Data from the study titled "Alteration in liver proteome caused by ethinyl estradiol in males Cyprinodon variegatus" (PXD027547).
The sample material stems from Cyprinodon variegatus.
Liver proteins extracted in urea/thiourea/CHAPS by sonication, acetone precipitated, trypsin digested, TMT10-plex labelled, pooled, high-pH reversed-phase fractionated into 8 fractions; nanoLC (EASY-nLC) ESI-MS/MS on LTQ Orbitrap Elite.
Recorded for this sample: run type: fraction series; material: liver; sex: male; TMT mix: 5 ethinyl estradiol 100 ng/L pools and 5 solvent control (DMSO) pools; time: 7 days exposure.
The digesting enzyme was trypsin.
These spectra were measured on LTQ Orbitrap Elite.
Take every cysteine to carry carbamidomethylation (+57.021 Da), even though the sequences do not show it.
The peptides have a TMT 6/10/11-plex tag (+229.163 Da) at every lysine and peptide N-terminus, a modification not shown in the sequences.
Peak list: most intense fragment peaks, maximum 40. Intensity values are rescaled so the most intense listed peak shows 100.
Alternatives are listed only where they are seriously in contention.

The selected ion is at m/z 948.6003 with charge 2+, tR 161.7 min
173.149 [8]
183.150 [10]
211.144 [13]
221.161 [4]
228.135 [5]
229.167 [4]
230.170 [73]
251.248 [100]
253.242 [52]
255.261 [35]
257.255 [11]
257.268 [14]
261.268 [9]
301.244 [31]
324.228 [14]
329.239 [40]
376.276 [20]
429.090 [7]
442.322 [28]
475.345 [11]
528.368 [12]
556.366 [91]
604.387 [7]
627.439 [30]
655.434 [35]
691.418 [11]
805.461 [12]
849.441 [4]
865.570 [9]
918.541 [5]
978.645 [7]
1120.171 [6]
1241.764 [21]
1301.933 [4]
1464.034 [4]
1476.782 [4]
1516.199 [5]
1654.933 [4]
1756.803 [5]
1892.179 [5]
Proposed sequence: VLNVPILLNSEVK
Posterior probability: 99%
Modified residues: only the fixed ones
Molecular formula: C82[13C]8H156N18[15N]2O23
Monoisotopic mass: 1895.1861 Da
Explained intensity: 63%
Protein: Amine oxidase (A0A3Q2EIN7)
Protein's organism: Cyprinodon variegatus
Order taken from the database: P5-I6
What each peak is: 183.150 is PI-CO internal, 211.144 is PI internal, 228.135 is LN internal, 230.170 is intact tag, 301.244 is a1, 324.228 is PIL internal, 329.239 is b1, 376.276 is y1, 442.322 is b2, 475.345 is y2, 528.368 is a3, 556.366 is b3, 604.387 is y3, 627.439 is a4, 655.434 is b4, 691.418 is y4, 805.461 is y5, 865.570 is b6, 918.541 is y6, 978.645 is b7, 1241.764 is y9